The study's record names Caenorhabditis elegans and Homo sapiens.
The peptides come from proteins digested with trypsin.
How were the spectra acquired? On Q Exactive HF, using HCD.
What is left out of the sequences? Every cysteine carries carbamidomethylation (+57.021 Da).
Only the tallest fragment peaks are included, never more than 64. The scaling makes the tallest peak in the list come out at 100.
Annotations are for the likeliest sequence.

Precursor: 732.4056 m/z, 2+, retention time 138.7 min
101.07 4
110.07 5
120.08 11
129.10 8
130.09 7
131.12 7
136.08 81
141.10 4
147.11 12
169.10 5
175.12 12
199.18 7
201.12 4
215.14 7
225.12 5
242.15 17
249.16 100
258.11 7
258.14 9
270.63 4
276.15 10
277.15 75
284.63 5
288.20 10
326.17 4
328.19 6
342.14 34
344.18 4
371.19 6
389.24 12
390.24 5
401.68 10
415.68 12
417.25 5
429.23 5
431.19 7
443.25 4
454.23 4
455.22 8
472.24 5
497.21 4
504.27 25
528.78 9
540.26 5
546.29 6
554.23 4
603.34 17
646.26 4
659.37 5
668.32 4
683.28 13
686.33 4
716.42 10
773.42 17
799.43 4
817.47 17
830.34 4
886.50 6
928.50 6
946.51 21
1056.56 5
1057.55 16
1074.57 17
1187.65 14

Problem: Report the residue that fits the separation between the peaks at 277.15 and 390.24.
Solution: The spacing of 113.09 matches leucine or isoleucine (L/I), whose residue mass is 113.08.

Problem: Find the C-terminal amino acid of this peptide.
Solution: It is lysine (K).

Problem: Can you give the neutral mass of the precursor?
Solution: By the relation M = (m/z − 1.00728) × 2, M is 1462.797 Da.

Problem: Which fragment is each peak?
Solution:
147.11 → y1
276.15 → y2
389.24 → y3
504.27 → y4
603.34 → y5
716.42 → y6
817.47 → y7
946.51 → y8
1074.57 → y9
1187.65 → y10
277.15 → b2
390.24 → b3
129.10 → y1-H2O
130.09 → y1-NH3
258.14 → y2-H2O
928.50 → y8-H2O
1056.56 → y9-H2O
528.78 → y9-H2O++
249.16 → a2
215.14 → int. TL
242.15 → int. IQ
326.17 → int. ETL-H2O
328.19 → int. LVD
344.18 → int. ETL
371.19 → int. IQE
429.23 → int. TLVD
443.25 → int. ETLV
472.24 → int. IQET
101.07 → imm. Q
136.08 → imm. Y

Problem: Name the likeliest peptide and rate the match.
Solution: YLIQETLVDIEK
Probability correct: 99%

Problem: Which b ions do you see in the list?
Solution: b2 and b3.

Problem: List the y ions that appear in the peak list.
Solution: y1, y2, y3, y4, y5, y6, y7, y8, y9 and y10.